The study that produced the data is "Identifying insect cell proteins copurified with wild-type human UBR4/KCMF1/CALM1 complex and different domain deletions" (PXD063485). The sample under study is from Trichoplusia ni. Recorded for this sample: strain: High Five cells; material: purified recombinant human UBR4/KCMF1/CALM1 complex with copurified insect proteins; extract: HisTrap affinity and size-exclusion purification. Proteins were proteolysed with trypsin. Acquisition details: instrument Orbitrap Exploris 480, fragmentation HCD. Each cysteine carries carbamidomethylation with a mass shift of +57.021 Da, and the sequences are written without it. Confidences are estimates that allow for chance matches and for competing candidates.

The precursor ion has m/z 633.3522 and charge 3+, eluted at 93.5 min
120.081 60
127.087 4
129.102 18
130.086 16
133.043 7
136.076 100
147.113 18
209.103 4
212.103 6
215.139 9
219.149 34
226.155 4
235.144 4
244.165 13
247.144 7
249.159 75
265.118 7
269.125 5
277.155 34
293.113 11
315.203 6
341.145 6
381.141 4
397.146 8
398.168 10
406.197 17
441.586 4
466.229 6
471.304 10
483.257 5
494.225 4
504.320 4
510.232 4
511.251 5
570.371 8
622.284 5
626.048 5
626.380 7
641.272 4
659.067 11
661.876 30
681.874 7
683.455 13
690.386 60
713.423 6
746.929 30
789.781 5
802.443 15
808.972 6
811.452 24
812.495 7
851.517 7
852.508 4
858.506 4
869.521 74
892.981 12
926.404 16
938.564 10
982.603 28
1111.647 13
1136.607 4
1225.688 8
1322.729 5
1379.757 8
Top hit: LYELGPNEIGELVRAPK
Reliability: almost certain
Competing matches: n/a
Modifications: none
Formula: C86H140N22O26
Calculated monoisotopic mass: 1897.0309 Da
Precursor mass error: +2.0 ppm
Backbone bonds with an ion: 16 of 16
Source protein: U5 small nuclear ribonucleoprotein 200 kDa helicase (LOC113505650, A0A7E5WTU0)
Position in protein: 1156-1172
Species: Trichoplusia ni
Marked peaks: 136.076 = Y immonium, 249.159 = a2+, 869.521 = y8+, 690.386 = y13++, 277.155 = b2+, 746.929 = y14++, 661.876 = y12++, 982.603 = y9+, 811.452 = y15++, 129.102 = y1-H2O+, 147.113 = y1+, 406.197 = b3+, 130.086 = y1-NH3+, 802.443 = y15-H2O++, 683.455 = y6+, 1111.647 = y10+, 244.165 = y2+, 892.981 = y16++, 293.113 = internal YE, 398.168 = internal GPNE, 471.304 = y4+, 1379.757 = y13+, 570.371 = y5+, 1225.688 = y11+, 681.874 = y13-NH3++, 851.517 = y8-H2O+, 265.118 = internal YE-CO, 812.495 = y7+, 212.103 = internal PN, 315.203 = y3+, 341.145 = internal PNE, 269.125 = internal GPN, 511.251 = internal PNEIG, 226.155 = y2-H2O+